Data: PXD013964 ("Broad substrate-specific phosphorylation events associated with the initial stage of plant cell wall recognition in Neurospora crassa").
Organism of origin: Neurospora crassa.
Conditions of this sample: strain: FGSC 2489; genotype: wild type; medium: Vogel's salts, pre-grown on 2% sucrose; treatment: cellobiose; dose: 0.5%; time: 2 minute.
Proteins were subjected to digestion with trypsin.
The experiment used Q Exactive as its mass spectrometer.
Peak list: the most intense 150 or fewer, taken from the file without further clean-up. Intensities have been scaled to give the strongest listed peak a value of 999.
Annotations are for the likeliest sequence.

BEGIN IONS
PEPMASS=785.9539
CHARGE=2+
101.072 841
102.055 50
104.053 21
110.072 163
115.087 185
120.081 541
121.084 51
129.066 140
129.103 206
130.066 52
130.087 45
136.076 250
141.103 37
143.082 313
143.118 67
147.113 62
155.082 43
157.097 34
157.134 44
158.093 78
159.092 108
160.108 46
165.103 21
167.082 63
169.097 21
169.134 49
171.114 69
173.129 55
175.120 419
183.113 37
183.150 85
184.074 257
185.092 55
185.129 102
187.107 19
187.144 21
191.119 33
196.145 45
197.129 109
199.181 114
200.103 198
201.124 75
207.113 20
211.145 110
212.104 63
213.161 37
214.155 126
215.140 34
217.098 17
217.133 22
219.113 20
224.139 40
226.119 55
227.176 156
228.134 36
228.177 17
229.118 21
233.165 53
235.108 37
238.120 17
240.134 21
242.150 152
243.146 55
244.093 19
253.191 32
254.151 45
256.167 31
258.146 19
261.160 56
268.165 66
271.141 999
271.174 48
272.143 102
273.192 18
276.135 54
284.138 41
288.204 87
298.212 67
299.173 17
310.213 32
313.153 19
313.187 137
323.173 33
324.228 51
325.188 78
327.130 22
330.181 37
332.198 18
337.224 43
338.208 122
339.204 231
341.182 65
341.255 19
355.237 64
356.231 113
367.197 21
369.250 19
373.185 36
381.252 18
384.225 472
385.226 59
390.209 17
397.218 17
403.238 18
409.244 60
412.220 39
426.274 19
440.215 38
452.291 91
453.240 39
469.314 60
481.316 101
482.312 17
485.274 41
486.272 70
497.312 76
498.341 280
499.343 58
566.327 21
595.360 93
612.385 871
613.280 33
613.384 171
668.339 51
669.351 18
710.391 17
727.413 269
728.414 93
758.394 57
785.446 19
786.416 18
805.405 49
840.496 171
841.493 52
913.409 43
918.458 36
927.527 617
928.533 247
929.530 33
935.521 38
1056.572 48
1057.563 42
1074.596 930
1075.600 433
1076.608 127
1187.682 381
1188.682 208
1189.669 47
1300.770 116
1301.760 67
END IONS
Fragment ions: y1 +R 175.120; y2 +L 288.204; y4 +PL 498.341; y5 +N 612.385; y6 +D 727.413; y7 +L 840.496; y8 +S 927.527; y9 +F 1074.596; y10 +L 1187.682; y11 +L 1300.770; b2 +AA 143.082; b3 +Q 271.141; b4 +L 384.225; b5 +L 497.312; y1-NH3 158.093; y2-NH3 271.174; y4-NH3 481.316; y5-NH3 595.360; y6-NH3 710.391; b4-NH3 367.197; a2 115.087; a3 243.146; a4 356.231; a5 469.314; int. SL-CO 173.129; int. SL-H2O 183.113; int. PL-CO 183.150; int. LL-CO 199.181; int. AQ 200.103; int. SL 201.124; int. FS-CO 207.113; int. PL 211.145; int. NP 212.104; int. QL-CO 214.155; int. FS-H2O 217.098; int. LL 227.176; int. LD 229.118; int. LF-CO 233.165; int. FS 235.108; int. QL 242.150; int. LF 261.160; int. AQL 313.187; int. PLL 324.228; int. NPL 325.188; int. DNP 327.130; int. QLL 355.237; int. AQLL 426.274; int. LDNP 440.215; immonium Q 101.072; immonium F 120.081; immonium F M+1 121.084; int. LL M+1 228.177; b3 M+1 272.143; b4 M+1 385.226; y4 M+1 499.343; y5 M+1 613.384; y6 M+1 728.414; y7 M+1 841.493; y8 M+1 928.533; y8 M+2 929.530; y9 M+1 1075.600; y9 M+2 1076.608; y10 M+1 1188.682
Assignment: AAQLLFSLDNPLLR [confident]
Modifications: none; Chemical formula: C72H119N19O20; Calculated monoisotopic mass: 1569.8879 Da; Precursor error: +3.4 ppm; Share of listed intensity explained: 72%; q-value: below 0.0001; Stretches of unproven order: P11-L12